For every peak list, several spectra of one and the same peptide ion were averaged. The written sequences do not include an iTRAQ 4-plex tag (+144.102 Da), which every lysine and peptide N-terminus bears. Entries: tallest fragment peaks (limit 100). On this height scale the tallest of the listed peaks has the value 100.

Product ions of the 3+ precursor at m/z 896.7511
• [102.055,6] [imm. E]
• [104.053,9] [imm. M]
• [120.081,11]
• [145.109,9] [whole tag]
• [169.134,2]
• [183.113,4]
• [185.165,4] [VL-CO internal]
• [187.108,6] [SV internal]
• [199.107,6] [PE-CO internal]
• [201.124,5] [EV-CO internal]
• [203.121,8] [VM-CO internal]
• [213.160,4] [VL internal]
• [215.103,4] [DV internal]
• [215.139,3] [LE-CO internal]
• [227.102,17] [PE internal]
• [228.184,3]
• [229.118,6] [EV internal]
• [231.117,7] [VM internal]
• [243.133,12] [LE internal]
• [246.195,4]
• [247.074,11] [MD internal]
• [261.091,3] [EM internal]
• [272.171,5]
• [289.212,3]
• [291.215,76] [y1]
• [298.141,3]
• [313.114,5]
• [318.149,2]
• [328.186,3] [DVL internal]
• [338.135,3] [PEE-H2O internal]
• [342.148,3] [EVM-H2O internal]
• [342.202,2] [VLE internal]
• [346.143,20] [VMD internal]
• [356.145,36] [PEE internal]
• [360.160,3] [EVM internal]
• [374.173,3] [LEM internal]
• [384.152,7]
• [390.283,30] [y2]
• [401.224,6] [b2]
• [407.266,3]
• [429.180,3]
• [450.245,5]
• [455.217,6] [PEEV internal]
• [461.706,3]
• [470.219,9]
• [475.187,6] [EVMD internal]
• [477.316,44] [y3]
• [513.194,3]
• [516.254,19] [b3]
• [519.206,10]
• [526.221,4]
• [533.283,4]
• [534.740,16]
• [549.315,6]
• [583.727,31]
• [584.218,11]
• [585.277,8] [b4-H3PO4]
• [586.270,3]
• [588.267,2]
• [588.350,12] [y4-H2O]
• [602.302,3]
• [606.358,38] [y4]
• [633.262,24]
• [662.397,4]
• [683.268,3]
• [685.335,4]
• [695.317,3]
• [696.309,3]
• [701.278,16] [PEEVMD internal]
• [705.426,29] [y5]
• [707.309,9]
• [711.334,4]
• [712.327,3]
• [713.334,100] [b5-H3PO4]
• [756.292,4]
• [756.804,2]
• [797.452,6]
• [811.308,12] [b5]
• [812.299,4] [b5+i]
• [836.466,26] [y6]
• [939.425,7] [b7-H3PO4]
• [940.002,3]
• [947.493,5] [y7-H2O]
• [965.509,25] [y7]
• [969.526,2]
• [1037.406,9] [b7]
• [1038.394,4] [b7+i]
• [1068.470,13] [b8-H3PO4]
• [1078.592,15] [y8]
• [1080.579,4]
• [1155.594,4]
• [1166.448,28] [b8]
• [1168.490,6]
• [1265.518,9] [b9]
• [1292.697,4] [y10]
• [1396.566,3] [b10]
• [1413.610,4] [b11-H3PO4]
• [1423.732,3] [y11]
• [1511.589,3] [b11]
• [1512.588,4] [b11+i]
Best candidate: QQDS(ph)QPEEVMDVLEMVESVK - secure
Theoretical neutral mass: 2687.2315 Da; Share of listed intensity explained: 75%; Protein: Pinin (Pnn, O35691); Residues: 377-396; Order not fixed by the main ion series: Q1-Q2, S4-Q5, P6-E7

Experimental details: The sample material stems from Mus musculus. The fragmentation method was HCD.